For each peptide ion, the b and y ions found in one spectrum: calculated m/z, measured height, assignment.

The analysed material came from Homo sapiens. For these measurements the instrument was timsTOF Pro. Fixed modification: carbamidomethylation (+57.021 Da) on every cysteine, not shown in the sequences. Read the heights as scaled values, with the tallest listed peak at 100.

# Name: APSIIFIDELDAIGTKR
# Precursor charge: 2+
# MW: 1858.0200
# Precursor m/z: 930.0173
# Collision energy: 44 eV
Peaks
256.129/27 [b3] 303.214/20 [y2]
369.213/55 [b4] 404.262/31 [y3]
461.283/25 [y4] 482.297/32 [b5]
574.367/47 [y5] 629.366/50 [b6]
645.404/100 [y6] 742.450/6 [b7]
760.431/32 [y7] 857.477/25 [b8]
873.515/12 [y8] 1002.558/31 [y9]
1099.603/20 [b10] 1117.585/22 [y10]
1214.630/40 [b11] 1230.669/35 [y11]
1377.737/5 [y12] 1490.821/10 [y13]

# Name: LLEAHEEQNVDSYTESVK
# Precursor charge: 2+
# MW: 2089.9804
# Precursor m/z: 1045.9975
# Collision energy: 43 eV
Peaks
227.175/75 [b2] 333.213/80 [y3]
356.218/46 [b3] 427.255/45 [b4]
462.256/25 [y4] 563.304/42 [y5]
564.314/70 [b5] 693.357/49 [b6]
813.399/100 [y7] 822.399/21 [b7]
928.426/58 [y8] 950.458/35 [b8]
1027.494/12 [y9] 1064.501/44 [b9]
1141.537/11 [y10] 1163.569/40 [b10]
1269.596/9 [y11] 1278.596/9 [b11]
1398.638/30 [y12] 1527.681/23 [y13]
1664.740/53 [y14]

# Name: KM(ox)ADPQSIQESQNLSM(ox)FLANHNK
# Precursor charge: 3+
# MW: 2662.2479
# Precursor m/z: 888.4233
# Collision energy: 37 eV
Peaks
398.215/16 [y3] 462.202/33 [b4]
512.258/43 [y4] 539.261/33 [y9 2+]
583.295/35 [y5] 652.824/35 [y11 2+]
687.313/67 [b6] 696.379/52 [y6]
774.345/46 [b7] 793.878/49 [b14 2+]
824.891/65 [y14 2+] 843.447/52 [y7]
887.429/49 [b8] 888.920/100 [y15 2+]
988.978/67 [y17 2+] 990.483/24 [y8]
1015.488/54 [b9] 1077.515/40 [y9]
1101.534/35 [y19 2+] 1144.530/9 [b10]
1190.599/14 [y10] 1231.562/31 [b11]
1259.078/31 [b22 2+]

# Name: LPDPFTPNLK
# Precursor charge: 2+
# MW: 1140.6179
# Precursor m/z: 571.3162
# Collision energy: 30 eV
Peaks
260.197/37 [y2] 326.171/34 [b3]
374.240/10 [y3] 471.293/37 [y4]
572.340/100 [y5] 671.340/21 [b6]
719.409/45 [y6] 816.461/93 [y7]
882.436/11 [b8] 931.488/34 [y8]
995.520/32 [b9] 1028.541/32 [y9]

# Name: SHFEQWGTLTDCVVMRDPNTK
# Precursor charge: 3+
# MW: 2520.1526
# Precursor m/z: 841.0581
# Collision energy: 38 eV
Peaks
225.098/65 [b2] 248.160/48 [y2]
362.203/41 [y3] 372.167/74 [b3]
459.256/100 [y4] 487.212/52 [b8 2+]
501.209/37 [b4] 594.278/44 [b10 2+]
629.268/27 [b5] 651.791/30 [b11 2+]
730.384/34 [y6] 774.879/27 [y13 2+]
815.347/36 [b6] 825.403/32 [y14 2+]
853.914/74 [y15 2+] 861.425/34 [y7]
872.369/11 [b7] 946.953/27 [y16 2+]
960.493/12 [y8] 973.416/25 [b8]
1010.983/22 [y17 2+] 1031.959/41 [b17 2+]
1075.504/19 [y18 2+] 1086.500/12 [b9]
1137.507/28 [b19 2+] 1149.038/69 [y19 2+]
1188.031/22 [b20 2+] 1302.575/18 [b11]
1435.667/17 [y12]

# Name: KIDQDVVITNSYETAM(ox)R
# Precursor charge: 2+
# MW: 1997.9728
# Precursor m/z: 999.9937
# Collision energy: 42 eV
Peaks
357.213/100 [b3] 485.272/46 [b4]
494.239/40 [y4] 600.299/41 [b5]
623.282/52 [y5] 699.367/32 [b6]
798.436/71 [b7] 911.520/32 [b8]
987.420/40 [y8] 1012.567/61 [b9]
1088.468/63 [y9] 1201.552/24 [y10]
1300.620/31 [y11]

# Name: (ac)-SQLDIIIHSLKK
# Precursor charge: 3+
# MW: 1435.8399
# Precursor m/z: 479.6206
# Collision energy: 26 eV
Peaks
258.108/24 [b2] 275.208/67 [y2]
388.292/35 [y3] 419.779/44 [y7 2+]
475.324/94 [y4] 476.321/42 [y8 2+]
486.219/18 [b4] 533.835/85 [y9 2+]
590.377/62 [y10 2+] 599.304/29 [b5]
612.383/100 [y5] 645.874/48 [b11 2+]
725.467/38 [y6] 838.551/41 [y7]
1066.662/26 [y9]

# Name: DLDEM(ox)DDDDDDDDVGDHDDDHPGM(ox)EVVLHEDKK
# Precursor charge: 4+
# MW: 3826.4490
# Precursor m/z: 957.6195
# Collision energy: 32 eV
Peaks
229.118/59 [b2] 275.208/63 [y2]
344.145/43 [b3] 473.188/97 [b4]
484.282/50 [y8 2+] 620.223/73 [b5]
656.336/37 [y5] 699.358/100 [y12 2+]
735.250/23 [b6] 767.888/64 [y13 2+]
769.420/46 [y6] 825.401/57 [y14 2+]
850.277/47 [b7] 868.489/59 [y7]
965.304/26 [b8] 974.811/50 [b17 2+]
1008.958/21 [y17 2+] 1094.982/41 [y19 2+]
1144.516/10 [y20 2+] 1215.881/90 [b21 2+]

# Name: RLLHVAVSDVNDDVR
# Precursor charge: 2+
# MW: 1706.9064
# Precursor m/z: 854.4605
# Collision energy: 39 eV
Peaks
274.187/10 [y2] 383.277/100 [b3]
389.214/35 [y3] 619.404/39 [b5]
690.441/8 [b6] 717.353/62 [y6]
789.509/29 [b7] 832.380/18 [y7]
991.568/23 [b9] 1089.517/27 [y10]
1319.707/10 [b12] 1434.734/9 [b13]
1551.812/21 [y14]

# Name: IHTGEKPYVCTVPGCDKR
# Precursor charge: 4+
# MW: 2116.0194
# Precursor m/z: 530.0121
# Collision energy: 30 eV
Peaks
289.639/68 [y4 2+] 303.214/34 [y2]
352.198/14 [b3] 418.241/36 [y3]
513.274/35 [b9 2+] 538.262/29 [b5]
546.750/40 [y9 2+] 578.271/26 [y4]
596.284/24 [y10 2+] 635.293/58 [y5]
666.357/19 [b6] 732.346/100 [y6]
763.410/6 [b7] 790.390/14 [y13 2+]
831.414/15 [y7] 932.462/35 [y8]
1025.542/21 [b9] 1185.572/8 [b10]

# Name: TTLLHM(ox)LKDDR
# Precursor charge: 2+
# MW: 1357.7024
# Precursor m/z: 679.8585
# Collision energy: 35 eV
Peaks
203.103/19 [b2] 290.146/100 [y2]
316.187/34 [b3] 405.173/42 [y3]
429.271/36 [b4] 533.268/42 [y4]
566.330/56 [b5] 646.352/46 [y5]
713.365/47 [b6] 793.387/26 [y6]
826.449/32 [b7] 930.446/53 [y7]
954.544/30 [b8] 1043.530/29 [y8]
1069.571/36 [b9] 1156.614/40 [y9]
1184.598/39 [b10]

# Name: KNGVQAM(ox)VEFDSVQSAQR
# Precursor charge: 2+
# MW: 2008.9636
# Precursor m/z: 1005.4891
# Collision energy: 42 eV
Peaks
461.247/33 [y4] 527.294/23 [b5]
589.305/91 [y5] 598.331/11 [b6]
688.374/48 [y6] 745.366/47 [b7]
775.406/29 [y7] 844.435/51 [b8]
973.477/100 [b9] 1037.501/32 [y9]
1166.544/24 [y10] 1235.573/11 [b11]
1265.612/47 [y11] 1421.673/12 [b13]